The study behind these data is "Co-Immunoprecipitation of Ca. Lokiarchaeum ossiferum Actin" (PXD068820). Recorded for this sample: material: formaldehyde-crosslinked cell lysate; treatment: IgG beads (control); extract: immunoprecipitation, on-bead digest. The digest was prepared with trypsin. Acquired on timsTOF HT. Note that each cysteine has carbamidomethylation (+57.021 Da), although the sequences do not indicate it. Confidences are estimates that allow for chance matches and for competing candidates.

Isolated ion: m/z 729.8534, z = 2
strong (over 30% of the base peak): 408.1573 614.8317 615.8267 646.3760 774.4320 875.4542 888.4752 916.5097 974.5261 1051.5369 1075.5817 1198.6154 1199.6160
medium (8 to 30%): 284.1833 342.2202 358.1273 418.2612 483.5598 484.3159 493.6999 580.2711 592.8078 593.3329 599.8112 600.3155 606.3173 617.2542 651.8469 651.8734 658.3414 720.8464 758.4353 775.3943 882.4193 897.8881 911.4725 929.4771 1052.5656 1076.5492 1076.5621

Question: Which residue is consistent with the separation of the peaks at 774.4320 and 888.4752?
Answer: Between the peaks lies a gap of 114.0432, matching asparagine (N), for which the residue mass is 114.0429.

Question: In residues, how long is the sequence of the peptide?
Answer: It contains 12 residues.

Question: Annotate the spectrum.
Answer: y8 = 888.48, y7 = 774.43, y10 isotope = 1199.62, b3 = 408.16, y10 = 1198.62, y6 = 646.38, y9 = 1051.54, prec-H2O 2+ = 720.85, y10 2+ isotope = 600.32, y10 2+ = 599.81, y4 = 418.26

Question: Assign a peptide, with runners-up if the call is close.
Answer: MEFYNQDIISAK
Conf.: almost certain

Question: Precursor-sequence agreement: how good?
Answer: Using the theoretical m/z of 729.8503, one obtains an error of +4.2 ppm.

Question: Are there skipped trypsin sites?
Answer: It has none.

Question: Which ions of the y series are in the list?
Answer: y4, y6, y7, y8, y9 and y10.